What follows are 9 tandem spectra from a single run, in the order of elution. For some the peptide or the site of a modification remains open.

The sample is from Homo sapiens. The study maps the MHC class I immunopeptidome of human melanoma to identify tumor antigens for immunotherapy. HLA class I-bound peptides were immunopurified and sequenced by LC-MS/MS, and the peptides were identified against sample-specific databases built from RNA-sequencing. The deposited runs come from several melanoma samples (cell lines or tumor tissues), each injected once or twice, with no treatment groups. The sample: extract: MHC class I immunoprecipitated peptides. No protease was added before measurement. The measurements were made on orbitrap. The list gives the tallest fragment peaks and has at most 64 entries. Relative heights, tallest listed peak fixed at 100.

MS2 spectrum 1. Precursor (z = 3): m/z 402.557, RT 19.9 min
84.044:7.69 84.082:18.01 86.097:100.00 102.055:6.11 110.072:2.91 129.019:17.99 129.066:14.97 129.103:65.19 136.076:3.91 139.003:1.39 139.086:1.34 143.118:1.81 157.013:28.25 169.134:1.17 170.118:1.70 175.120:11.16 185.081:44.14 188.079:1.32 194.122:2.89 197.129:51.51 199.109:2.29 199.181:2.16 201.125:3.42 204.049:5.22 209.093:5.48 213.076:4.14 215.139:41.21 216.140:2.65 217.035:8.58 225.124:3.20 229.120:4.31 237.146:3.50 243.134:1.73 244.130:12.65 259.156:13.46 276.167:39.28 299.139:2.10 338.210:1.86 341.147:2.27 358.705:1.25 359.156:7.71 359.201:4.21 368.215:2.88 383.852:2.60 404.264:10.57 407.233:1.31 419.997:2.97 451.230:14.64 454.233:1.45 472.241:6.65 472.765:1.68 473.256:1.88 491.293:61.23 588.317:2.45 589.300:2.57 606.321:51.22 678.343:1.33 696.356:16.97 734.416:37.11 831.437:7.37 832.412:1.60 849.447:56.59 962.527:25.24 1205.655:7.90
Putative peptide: no confident match
A peptide near this m/z would explain some peaks: EIIDKDSKTR [z=3] - y1 175.120, b2 243.134, y2 276.167, y3 404.264, y4 491.293, y5 606.321, y6 734.416, y7 849.447, y8 962.527

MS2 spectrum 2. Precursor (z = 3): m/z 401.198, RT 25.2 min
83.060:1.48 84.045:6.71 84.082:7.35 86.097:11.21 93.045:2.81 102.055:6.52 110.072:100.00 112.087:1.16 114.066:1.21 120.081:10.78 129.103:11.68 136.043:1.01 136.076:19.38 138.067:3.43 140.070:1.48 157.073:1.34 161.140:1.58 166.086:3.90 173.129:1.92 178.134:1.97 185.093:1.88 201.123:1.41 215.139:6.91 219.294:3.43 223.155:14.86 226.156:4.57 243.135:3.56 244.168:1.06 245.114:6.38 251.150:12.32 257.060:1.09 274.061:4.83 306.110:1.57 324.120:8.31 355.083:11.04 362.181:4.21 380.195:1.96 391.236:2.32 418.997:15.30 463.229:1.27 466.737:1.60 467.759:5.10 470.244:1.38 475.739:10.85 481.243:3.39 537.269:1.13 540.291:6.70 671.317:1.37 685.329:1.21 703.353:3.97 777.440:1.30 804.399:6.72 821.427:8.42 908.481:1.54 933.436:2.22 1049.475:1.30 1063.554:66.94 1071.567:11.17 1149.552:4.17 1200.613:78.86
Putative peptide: none found

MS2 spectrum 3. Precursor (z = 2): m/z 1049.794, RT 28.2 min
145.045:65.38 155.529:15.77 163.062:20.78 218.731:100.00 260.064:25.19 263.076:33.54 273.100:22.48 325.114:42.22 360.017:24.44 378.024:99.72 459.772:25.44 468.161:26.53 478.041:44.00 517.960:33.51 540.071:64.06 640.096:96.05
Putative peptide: unknown

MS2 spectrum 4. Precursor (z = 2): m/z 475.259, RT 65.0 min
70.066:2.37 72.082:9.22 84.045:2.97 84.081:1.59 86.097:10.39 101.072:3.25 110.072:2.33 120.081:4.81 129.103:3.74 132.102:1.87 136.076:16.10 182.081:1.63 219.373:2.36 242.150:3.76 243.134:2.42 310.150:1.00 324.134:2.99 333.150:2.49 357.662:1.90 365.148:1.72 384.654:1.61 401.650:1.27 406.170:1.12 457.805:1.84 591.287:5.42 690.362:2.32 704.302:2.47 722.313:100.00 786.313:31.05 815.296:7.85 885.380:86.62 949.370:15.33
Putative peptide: GHEPGLVQL
How sure: 80%
Annotated peaks:
* 70.066 = imm. P
* 72.082 = imm. V
* 84.045 = imm. E-18
* 86.097 = imm. L/I
* 101.072 = imm. Q
* 110.072 = imm. H
* 132.102 = y1
* 242.150 = y2-18
* 243.134 = y2-17
* 324.134 = b3
* 591.287 = b6
* 690.362 = b7

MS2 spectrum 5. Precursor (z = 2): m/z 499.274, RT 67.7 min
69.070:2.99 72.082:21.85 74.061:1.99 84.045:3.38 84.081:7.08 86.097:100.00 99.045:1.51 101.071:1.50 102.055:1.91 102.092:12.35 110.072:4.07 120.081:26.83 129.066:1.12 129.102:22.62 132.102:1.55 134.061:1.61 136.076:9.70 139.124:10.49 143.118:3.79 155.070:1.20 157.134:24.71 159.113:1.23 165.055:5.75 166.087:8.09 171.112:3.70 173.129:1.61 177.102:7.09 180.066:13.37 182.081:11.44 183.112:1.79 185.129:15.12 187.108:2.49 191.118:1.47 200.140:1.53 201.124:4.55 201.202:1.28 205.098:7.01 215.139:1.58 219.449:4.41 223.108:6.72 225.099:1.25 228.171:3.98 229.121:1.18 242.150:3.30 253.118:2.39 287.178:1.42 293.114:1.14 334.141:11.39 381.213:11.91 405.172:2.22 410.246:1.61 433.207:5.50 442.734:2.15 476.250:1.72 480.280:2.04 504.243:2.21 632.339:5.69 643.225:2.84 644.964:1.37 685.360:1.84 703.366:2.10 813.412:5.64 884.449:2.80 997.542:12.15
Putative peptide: IAGFEVKAY
How sure: 95%
Elemental formula: C48H72N10O13 | Explained intensity: 67%
Annotated peaks:
* 72.082 = imm. V
* 84.045 = imm. E-18
* 84.081 = imm. K-17
* 86.097 = imm. L/I
* 101.071 = internal AG-28
* 102.055 = imm. E
* 120.081 = imm. F
* 129.066 = internal AG
* 136.076 = imm. Y
* 157.134 = a2
* 177.102 = internal GF-28
* 182.081 = y1
* 185.129 = b2
* 200.140 = internal KA
* 205.098 = internal GF
* 228.171 = internal VK
* 242.150 = b3
* 253.118 = y2
* 334.141 = internal GFE
* 381.213 = y3
* 433.207 = internal GFEV
* 442.734 = y8^2
* 480.280 = y4
* 813.412 = y7
* 884.449 = y8
* 997.542 = precursor

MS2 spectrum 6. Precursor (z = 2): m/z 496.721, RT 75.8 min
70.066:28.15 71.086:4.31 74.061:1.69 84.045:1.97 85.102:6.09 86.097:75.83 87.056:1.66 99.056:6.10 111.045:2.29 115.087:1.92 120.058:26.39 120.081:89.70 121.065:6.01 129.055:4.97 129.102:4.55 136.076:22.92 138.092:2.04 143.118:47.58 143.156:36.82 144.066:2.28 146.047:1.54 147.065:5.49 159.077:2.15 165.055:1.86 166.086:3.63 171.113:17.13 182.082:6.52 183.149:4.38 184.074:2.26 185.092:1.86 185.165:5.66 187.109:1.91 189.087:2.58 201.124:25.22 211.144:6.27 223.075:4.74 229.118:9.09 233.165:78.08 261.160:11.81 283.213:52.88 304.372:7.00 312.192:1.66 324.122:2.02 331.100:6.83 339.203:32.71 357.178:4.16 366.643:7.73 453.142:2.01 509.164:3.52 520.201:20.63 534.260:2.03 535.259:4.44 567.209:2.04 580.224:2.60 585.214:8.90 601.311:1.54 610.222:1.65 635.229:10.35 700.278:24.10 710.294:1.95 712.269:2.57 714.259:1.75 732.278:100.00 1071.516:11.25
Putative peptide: not identified

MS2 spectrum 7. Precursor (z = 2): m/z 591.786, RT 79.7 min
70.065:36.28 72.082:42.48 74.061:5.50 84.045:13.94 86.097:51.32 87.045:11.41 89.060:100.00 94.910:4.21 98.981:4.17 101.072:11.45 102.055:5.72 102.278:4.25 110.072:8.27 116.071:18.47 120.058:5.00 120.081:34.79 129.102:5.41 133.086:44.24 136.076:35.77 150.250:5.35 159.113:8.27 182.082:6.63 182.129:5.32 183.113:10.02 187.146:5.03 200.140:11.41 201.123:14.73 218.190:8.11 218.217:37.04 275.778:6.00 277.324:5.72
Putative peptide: none found

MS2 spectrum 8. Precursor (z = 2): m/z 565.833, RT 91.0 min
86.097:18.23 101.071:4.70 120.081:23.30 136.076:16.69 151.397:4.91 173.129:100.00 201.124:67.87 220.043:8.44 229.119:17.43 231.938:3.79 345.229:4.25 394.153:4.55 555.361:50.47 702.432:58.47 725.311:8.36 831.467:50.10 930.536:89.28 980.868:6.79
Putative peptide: TVVEFPIRGL
How sure: 98%
Elemental formula: C53H87N13O14 | Explained intensity: 89%
Annotated peaks:
* 86.097 = imm. L/I
* 120.081 = imm. F
* 173.129 = a2
* 201.124 = b2
* 229.119 = internal VE
* 345.229 = y3
* 555.361 = y5
* 702.432 = y6
* 831.467 = y7
* 930.536 = y8

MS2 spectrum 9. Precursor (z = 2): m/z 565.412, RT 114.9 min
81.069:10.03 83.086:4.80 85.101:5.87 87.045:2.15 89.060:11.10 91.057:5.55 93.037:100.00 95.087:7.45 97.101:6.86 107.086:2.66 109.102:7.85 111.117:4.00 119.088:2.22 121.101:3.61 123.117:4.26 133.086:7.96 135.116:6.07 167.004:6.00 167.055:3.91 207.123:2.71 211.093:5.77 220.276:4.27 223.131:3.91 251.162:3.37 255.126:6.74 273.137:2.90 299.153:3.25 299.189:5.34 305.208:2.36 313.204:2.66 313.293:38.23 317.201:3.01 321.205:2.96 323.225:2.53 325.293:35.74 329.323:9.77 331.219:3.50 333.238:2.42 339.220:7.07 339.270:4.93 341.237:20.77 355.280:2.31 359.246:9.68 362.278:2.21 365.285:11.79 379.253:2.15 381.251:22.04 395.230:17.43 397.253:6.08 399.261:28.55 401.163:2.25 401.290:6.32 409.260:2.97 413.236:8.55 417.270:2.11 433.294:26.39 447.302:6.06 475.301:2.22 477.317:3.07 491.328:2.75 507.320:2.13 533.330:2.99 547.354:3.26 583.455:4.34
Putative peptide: unassigned